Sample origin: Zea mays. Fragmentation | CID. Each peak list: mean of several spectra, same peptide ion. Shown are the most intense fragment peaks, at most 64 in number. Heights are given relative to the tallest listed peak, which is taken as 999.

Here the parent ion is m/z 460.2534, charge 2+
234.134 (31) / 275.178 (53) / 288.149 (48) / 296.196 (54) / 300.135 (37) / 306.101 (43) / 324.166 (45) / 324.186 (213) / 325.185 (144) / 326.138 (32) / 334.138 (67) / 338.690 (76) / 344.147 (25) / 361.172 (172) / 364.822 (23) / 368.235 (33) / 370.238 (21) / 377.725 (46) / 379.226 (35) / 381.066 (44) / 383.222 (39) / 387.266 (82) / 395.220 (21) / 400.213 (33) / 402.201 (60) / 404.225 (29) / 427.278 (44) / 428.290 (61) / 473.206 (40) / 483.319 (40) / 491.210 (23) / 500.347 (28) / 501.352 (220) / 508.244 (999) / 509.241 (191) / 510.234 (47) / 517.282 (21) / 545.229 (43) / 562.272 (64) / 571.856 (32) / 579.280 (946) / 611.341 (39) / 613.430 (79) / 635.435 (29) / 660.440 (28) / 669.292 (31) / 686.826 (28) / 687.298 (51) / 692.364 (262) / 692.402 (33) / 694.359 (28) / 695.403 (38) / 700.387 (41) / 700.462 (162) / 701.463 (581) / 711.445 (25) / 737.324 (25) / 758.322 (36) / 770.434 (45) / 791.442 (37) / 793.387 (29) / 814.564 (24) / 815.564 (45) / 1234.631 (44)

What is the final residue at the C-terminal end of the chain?
The residue is arginine (R).

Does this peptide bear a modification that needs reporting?
The answer is no.

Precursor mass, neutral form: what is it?
918.492 Da; that is (m/z − 1.00728) times 2.

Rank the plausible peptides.
1. QVLAFGER (0.99)

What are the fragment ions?
y4 508.244; y5 579.280; y6 692.364; b3-NH3 324.186; y4 M+1 509.241; int FGE 334.138; b4-NH3 395.220

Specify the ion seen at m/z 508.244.
What appears at m/z 508.244 is y4, namely the last 4 residues (FGER), charge 1+.

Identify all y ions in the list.
y4, y5 and y6.

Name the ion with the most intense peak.
The identity of the m/z 508.244 peak is y4: the last 4 residues (FGER), charge 1+.